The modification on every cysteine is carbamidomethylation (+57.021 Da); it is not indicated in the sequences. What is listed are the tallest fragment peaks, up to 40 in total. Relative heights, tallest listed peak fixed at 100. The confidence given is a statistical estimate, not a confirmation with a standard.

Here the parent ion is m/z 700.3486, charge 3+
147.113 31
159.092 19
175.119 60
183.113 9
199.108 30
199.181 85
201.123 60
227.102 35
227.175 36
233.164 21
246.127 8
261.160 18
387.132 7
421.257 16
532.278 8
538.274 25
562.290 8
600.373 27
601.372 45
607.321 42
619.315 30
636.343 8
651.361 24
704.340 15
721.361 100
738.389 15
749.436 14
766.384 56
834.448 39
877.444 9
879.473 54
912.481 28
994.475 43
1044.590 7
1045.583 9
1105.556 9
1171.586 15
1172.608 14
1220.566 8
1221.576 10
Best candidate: DLPVHGFLPECLNGEFVR (confident, 99%)
PTMs: only the fixed ones | Elemental formula: C95H143N25O27S | Theoretical neutral mass: 2098.0306 Da | Precursor error: -3.2 ppm | Bond coverage: 10 of 17 | Observed mass: 2098.024 Da | Order not shown by the fragments: D1-H5, P9-E10, G14-E15, F16-V17
Peak labels: 175.119 is y1 | 199.108 is int(PE-CO) | 201.123 is a2 | 227.102 is int(PE) | 233.164 is int(FL-CO) | 261.160 is int(FL) | 387.132 is int(PEC) | 421.257 is y3 | 532.278 is y4-H2O | 538.274 is int(PVHGF) | 562.290 is b5 | 607.321 is y5 | 619.315 is b6 | 651.361 is int(PVHGFL) | 704.340 is y6-NH3 | 721.361 is y6 | 738.389 is a7 | 766.384 is b7 | 834.448 is y7 | 879.473 is b8 | 994.475 is y8 | 1105.556 is b10 | 1220.566 is y10 | 1221.576 is y10 isotope

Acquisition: Sample species: Arabidopsis thaliana. The protein sample was treated with trypsin for digestion. Mass spectrometer used: Q Exactive.